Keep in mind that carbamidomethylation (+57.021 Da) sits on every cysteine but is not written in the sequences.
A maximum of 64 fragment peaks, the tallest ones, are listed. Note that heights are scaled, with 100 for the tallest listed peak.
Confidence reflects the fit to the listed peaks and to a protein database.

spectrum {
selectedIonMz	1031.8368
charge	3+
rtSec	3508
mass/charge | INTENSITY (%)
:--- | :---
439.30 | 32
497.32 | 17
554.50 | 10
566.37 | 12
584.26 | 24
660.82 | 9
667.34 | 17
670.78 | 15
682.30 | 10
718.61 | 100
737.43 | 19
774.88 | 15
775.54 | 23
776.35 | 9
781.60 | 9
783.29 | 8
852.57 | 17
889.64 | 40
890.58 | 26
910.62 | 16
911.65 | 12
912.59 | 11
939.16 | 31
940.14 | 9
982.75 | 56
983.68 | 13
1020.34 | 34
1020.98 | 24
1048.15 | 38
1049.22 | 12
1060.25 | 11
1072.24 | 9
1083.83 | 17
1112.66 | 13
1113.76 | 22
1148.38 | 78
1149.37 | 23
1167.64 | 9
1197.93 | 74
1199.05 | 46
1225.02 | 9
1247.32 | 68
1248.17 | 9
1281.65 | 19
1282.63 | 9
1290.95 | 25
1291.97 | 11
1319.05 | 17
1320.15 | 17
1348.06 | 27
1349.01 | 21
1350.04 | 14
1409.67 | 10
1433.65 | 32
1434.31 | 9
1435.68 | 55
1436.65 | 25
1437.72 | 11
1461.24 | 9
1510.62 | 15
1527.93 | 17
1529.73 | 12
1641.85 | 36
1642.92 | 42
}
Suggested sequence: QTGINSVVEAMSVTQIPDFHSGIQDTYR (99%)
Chemical formula: C133H209N37O46S; Matched intensity: 52%; Backbone bonds with an ion: 16 of 27; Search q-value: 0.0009; Source protein: linoleate 8R-lipoxygenase (ACA1_097600, L8GJT1); Position in protein: 473-500; Taxon: Acanthamoeba castellanii
Explained peaks: 439.30 (y3) | 554.50 (y4) | 682.30 (y5) | 852.57 (y7) | 1435.68 (y12) | 718.61 (y12(2+)) | 774.88 (y13(2+)) | 889.64 (y15(2+)) | 939.16 (y16(2+)) | 982.75 (y17(2+)) | 1048.15 (y18(2+)) | 1083.83 (y19(2+)) | 1148.38 (y20(2+)) | 1197.93 (y21(2+)) | 1247.32 (y22(2+)) | 1290.95 (y23(2+)) | 1348.06 (y24(2+)) | 497.32 (b5-NH3) | 584.26 (b6-NH3) | 1112.66 (b21-H2O(2+) or b11-H2O) | 1436.65 (y12 isotope)

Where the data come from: Organism: Acanthamoeba castellanii. The study characterises extracellular vesicles released by the free-living amoeba Acanthamoeba castellanii and tests their effects on host cells. Vesicles purified from culture supernatant were profiled by label-free LC-MS/MS proteomics in a single run. Sample details: strain: ATCC 30010; material: extracellular vesicles from culture supernatant; medium: PYG medium (proteose peptone yeast extract glucose); extract: exosome-like vesicle protein, trypsin digest, desalted. The protease used was trypsin. Fragment spectra were generated by CID and measured on LTQ Orbitrap. MS2 resolution: low (0.5 m/z tolerance).